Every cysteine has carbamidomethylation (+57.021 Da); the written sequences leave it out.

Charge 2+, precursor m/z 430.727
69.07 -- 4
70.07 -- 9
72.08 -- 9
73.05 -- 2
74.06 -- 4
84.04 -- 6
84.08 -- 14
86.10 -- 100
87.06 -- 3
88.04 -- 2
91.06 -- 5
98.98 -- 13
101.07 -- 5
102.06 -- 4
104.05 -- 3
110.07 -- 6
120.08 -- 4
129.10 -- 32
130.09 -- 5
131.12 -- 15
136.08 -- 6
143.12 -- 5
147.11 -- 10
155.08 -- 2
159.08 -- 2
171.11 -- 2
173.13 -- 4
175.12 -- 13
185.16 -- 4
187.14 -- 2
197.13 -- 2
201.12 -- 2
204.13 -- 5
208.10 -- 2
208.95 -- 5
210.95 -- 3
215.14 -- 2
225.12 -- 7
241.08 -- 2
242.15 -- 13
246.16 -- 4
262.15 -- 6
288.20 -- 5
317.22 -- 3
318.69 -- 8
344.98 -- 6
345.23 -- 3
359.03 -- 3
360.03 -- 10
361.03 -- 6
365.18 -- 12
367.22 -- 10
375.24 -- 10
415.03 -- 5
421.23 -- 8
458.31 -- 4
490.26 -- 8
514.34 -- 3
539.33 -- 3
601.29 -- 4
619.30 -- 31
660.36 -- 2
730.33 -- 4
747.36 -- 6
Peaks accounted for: 175.12: y1; 262.15: y2; 375.24: y3; 490.26: y4; 619.30: y5; 747.36: y6; 242.15: b2; 601.29: y5-H2O; 730.33: y6-NH3; 365.18: y6-H2O^2; 225.12: b2-NH3; 173.13: int LS-CO; 201.12: int LS; 84.04: imm E-H2O; 86.10: imm L/I; 88.04: imm D; 101.07: imm Q; 102.06: imm E
Leading candidate: IQEDLSR
Probability correct: 0.95
Could also be: LQEDLSR (prob. 0.05)
Modifications: none | Backbone bonds with an ion: 6 of 6 | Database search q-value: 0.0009 | Observed mass: 859.439 Da | Residues the ladder does not order: none

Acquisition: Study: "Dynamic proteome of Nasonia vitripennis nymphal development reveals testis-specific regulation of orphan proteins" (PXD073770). Derived from Nasonia vitripennis. The digesting enzyme was trypsin. Recorded on Q Exactive HF.